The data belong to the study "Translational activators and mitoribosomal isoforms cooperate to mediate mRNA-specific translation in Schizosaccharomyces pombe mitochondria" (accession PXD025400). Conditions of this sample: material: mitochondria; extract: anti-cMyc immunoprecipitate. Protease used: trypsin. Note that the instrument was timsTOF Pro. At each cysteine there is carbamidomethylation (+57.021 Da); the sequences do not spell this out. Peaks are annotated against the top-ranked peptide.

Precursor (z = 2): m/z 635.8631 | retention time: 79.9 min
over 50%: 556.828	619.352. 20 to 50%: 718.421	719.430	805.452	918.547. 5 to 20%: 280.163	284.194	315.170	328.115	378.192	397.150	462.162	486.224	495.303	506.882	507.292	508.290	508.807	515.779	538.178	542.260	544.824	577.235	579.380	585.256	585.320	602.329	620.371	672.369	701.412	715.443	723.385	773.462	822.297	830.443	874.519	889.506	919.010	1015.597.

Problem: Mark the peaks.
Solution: 619.352 is y5+; 718.421 is y6+ +V; 805.452 is y7+ +S; 918.547 is y8+ +L; 1015.597 is y9+ +P; 556.828 is y10++ +P; 602.329 is y5-NH3+

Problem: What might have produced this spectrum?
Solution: SAPPLSVPLSFR (99%)

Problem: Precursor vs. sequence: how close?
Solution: theoretical_mz=635.8613; error=+2.8 ppm.

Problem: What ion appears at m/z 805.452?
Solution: The peak at m/z 805.452 is the ion y7+, which here means the last 7 residues (SVPLSFR), charge 1+.

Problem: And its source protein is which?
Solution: Uncharacterized transporter C18H10.16 (SPBC18H10.16, O60146), residues 892 to 903.